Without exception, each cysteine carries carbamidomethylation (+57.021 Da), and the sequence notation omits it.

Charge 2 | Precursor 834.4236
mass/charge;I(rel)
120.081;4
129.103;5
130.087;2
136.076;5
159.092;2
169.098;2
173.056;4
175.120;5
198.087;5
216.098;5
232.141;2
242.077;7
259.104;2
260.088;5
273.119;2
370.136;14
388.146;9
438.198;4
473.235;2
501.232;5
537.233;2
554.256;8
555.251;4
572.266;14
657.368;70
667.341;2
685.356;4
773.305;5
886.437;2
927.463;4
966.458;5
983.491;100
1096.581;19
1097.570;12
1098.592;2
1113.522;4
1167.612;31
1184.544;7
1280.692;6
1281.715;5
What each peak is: -
Putative IDs: no confident match
Precursor neutral mass: 1666.833 Da

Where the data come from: Cleavage enzyme: trypsin. The fragmentation method was HCD, and the measurements were made on Q Exactive HF.